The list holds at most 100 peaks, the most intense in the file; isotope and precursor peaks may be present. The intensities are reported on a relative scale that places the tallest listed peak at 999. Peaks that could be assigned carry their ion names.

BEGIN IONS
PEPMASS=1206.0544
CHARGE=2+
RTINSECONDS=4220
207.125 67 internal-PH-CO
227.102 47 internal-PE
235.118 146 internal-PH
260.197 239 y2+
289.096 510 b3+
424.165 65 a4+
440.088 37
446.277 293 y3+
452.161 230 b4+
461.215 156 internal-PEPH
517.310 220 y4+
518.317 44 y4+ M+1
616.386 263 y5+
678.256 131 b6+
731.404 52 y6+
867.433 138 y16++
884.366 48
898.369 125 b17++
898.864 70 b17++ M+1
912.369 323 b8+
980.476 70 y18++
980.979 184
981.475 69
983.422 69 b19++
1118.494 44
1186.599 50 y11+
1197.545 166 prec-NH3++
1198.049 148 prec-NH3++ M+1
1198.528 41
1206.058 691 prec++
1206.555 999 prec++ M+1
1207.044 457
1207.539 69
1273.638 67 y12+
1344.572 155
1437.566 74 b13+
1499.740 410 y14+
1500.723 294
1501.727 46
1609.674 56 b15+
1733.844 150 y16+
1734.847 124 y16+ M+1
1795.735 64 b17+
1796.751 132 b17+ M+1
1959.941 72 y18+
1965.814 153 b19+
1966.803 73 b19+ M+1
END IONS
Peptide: C(cam)GAYPEPHPESPDTAADVAWLK
Match probability: 0.99
Error: +1.8 ppm | Bonds covered: 13 of 21 | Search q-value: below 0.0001 | Observed mass: 2410.094 Da

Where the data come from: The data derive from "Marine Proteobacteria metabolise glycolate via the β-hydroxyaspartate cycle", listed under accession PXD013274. The biological source of the sample is Paracoccus denitrificans PD1222. Sample conditions: strain: PD1222; material: cells; time: mid-exponential phase; extract: SDS lysate, tryptic peptides (SP3). The proteins underwent trypsin digestion. The measurements were made on Q Exactive.